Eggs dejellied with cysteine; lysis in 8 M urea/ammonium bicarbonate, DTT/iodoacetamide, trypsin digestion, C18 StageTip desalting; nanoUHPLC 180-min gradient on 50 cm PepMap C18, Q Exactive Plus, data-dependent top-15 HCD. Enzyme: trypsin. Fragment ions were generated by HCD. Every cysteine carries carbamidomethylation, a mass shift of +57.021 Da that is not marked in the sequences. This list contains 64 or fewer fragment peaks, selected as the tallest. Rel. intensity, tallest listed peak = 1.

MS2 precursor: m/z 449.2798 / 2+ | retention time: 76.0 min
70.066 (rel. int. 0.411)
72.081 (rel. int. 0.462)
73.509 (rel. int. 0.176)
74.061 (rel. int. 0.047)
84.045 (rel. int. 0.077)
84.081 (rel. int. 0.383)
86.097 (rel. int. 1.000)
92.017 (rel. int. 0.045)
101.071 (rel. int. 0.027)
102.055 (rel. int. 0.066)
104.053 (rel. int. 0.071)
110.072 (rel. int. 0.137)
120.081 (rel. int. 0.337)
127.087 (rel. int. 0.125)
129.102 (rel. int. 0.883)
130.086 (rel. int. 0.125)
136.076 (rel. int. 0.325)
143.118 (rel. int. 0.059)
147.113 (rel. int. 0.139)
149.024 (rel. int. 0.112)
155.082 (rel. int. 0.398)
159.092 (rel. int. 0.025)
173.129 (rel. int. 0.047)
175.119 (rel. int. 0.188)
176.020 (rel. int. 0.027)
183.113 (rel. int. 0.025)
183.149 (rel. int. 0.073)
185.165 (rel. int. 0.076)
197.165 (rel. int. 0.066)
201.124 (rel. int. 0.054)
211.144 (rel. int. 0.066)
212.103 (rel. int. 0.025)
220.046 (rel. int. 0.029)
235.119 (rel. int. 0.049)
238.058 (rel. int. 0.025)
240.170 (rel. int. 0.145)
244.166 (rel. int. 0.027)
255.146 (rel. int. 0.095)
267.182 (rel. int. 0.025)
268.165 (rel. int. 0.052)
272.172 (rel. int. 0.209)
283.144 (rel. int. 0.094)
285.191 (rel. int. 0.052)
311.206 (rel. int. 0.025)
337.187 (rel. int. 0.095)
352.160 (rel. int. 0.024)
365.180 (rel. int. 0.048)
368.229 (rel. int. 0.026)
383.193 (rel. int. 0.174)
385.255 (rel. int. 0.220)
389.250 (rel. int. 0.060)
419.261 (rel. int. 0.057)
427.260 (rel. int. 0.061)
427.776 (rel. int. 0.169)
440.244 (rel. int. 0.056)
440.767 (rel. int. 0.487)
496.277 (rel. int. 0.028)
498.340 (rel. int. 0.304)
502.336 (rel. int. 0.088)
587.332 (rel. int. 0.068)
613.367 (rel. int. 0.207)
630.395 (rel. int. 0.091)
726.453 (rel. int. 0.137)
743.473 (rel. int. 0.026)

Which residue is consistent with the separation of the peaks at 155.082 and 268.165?
The gap is 113.083, which matches leucine or isoleucine (L/I), residue mass 113.084.

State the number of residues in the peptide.
Number of residues: 8.

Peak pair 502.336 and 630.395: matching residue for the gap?
For a gap of 128.059, the match is glutamine (Q), with residue mass 128.059.

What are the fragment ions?
| m/z | ion |
|---|---|
| 175.119 | y1+ +R |
| 389.250 | y3+ +LT |
| 502.336 | y4+ +I |
| 630.395 | y5+ +Q |
| 743.473 | y6+ +L |
| 155.082 | b2+ +GP |
| 268.165 | b3+ +L |
| 613.367 | y5-NH3+ |
| 726.453 | y6-NH3+ |
| 127.087 | a2+ |
| 240.170 | a3+ |
| 440.767 | precursor-NH3++ |
| 70.066 | P immonium |
| 74.061 | T immonium |
| 84.045 | Q-NH3 immonium |
| 86.097 | L/I immonium |
| 101.071 | Q immonium |

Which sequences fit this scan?
GPLQILTR, probability 0.95

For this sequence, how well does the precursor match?
The expected m/z is 449.2795, making the error +0.8 ppm.